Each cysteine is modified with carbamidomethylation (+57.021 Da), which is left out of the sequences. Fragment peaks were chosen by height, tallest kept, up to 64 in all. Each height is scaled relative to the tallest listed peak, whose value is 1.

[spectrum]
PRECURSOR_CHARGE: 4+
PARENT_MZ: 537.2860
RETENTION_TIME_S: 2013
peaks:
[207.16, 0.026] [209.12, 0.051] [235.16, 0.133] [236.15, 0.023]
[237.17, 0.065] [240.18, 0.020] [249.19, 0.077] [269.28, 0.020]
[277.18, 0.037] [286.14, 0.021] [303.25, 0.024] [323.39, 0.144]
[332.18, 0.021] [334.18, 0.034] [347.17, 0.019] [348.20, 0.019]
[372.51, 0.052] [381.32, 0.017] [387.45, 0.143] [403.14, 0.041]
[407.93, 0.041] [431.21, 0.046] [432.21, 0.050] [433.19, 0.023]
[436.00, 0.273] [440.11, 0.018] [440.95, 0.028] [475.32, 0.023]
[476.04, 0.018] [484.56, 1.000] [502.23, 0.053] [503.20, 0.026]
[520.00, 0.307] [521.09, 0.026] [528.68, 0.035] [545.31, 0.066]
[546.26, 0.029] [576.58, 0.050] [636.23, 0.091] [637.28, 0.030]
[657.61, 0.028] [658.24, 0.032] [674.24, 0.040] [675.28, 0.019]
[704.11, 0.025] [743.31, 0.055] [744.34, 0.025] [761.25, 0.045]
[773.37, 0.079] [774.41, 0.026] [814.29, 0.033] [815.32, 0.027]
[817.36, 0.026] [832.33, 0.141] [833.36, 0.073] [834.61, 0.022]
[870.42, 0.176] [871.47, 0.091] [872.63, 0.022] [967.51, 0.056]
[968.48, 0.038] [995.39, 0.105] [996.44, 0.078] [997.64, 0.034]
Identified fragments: y9(2+) 484.56, y10(2+) 520.00, y8(2+) 436.00, y8 870.42, y7(2+) 387.45, b8 832.33, b9 995.39, y8 M+1 871.47, y6 636.23, y7 773.37, b9 M+1 996.44, b8 M+1 833.36, b5 545.31, y9 967.51, b7-H2O 743.31, b4 432.21, b7 761.25, b6 674.24, y9 M+1 968.48, y6 M+1 637.28, b5 M+1 546.26, y7 M+1 774.41, y3 303.25, y3-NH3 286.14, b6 M+1 675.28, y4 440.11
Peptide: KMTALESAYIAPPHVPHGAR (99%)
Modified residues: none | Chemical formula: C96H152N28O26S | Calculated mass: 2145.1153 Da | Mass error: -0.2 ppm | Explained intensity: 68% | Backbone bonds with an ion: 13 of 19 | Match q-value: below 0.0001 | Measured neutral mass: 2145.115 Da

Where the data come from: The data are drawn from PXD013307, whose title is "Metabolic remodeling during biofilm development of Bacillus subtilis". The sample analysed here came from Bacillus subtilis subsp. subtilis NCIB 3610 = ATCC 6051 = DSM 10. Experimental condition: strain: NCIB 3610; material: pellicle biofilm cells; time: 32 h. Protease: trypsin. Method used for fragmentation: HCD. Low-resolution MS/MS; allow 0.5 m/z on fragment masses.